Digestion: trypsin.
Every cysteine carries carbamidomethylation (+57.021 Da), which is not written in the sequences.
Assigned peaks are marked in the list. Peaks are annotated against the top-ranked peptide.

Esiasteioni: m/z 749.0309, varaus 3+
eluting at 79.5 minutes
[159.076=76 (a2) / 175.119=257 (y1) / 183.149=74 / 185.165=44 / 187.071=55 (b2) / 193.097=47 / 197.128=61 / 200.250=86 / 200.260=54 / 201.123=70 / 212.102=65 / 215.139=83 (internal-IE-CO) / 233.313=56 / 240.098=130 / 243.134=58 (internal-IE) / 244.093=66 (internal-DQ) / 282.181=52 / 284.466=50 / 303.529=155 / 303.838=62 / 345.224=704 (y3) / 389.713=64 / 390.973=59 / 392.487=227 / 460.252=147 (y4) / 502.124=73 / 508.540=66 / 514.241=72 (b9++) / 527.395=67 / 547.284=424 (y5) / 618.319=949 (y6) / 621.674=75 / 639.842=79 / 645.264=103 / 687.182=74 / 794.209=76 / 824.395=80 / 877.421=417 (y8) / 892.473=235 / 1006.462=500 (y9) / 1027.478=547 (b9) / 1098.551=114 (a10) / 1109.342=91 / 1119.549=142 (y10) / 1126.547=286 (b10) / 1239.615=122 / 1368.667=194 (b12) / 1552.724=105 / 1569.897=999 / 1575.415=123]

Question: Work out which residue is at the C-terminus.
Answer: Arginine, R.

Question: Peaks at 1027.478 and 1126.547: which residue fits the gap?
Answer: The spacing comes out at 99.069. That corresponds to valine (V), residue mass 99.068.

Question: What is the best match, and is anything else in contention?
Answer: ADQDNLVRDVIEQMASDGLR (99%)

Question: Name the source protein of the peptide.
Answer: Calcium-transporting ATPase (A0A5K4FAG2), residues 655 to 674.

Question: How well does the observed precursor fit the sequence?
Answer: A theoretical m/z of 749.0341 puts the error at -4.3 ppm.

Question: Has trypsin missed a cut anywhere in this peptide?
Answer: missed=1; after R8.

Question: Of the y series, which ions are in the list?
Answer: y1, y3, y4, y5, y6, y8, y9 and y10.